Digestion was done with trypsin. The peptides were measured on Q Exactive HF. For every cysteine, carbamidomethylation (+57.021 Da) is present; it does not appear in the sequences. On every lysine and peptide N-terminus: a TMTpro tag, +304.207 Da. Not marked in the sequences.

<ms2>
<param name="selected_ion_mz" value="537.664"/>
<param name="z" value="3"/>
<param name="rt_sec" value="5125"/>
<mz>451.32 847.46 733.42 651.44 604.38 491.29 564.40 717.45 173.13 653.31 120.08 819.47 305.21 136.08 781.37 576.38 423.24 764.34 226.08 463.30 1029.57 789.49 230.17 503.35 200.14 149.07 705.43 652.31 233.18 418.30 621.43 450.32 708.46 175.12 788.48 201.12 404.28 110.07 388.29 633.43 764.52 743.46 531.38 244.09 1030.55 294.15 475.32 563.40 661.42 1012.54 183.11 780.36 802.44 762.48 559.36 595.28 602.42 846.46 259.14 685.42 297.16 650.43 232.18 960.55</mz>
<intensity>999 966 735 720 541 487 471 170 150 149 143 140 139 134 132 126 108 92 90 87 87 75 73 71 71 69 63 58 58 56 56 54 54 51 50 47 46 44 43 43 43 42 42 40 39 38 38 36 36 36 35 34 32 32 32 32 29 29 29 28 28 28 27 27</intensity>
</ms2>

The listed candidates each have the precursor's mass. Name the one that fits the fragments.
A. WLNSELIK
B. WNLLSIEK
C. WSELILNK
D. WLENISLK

Best fit: D

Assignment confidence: very strong
Fragment annotation:
  173.13 internal IS-CO
  183.11 internal IS-H2O
  201.12 internal IS
  226.08 internal EN-H2O
  244.09 internal EN
  305.21 intact tag
  451.32 y1
  463.30 a1
  491.29 b1
  564.40 y2
  576.38 a2
  604.38 b2
  633.43 y3-H2O
  651.44 y3
  705.43 a3
  733.42 b3
  764.52 y4
  819.47 a4
  847.46 b4
  960.55 b5
  1029.57 b6-H2O
  1030.55 b6-NH3
Further peaks fit a co-eluting peptide: VVVDALSGLK (3+), giving b2 503.35, b3 602.42, y3 621.43, y4 708.46, b4 717.45, b5 788.48